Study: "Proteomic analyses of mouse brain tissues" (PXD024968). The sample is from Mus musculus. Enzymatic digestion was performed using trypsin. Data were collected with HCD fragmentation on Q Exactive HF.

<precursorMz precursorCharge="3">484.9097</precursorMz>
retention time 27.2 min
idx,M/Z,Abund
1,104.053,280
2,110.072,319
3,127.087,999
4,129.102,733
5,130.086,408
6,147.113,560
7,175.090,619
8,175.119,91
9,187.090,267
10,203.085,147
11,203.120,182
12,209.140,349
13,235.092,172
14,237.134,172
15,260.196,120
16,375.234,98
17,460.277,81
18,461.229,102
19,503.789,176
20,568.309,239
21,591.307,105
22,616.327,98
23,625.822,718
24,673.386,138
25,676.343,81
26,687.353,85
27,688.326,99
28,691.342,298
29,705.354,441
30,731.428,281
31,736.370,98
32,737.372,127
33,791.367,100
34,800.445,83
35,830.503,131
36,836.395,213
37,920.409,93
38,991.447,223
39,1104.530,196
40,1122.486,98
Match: AMDEKRFDEAIK
Estimated probability: 99%
PTMs: none | Error: -0.4 ppm | Backbone bonds with an ion: 8 of 11 | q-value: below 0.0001 | Protein match: ATP-dependent 6-phosphofructokinase, muscle type (Pfkm, P47857) | Taxon: Mus musculus | Precursor neutral mass: 1451.707 Da | Order not fixed by the main ion series: K5-D8
Annotated peaks:
m/z 104.05: imm. M
m/z 129.10: y1-18
m/z 130.09: y1-17
m/z 147.11: y1
m/z 175.09: a2
m/z 203.09: b2
m/z 260.20: y2
m/z 460.28: y4
m/z 461.23: y11(3+)
m/z 503.79: y8(2+)
m/z 568.31: y9(2+)
m/z 625.82: y10(2+)
m/z 691.34: y11(2+)
m/z 1122.49: b9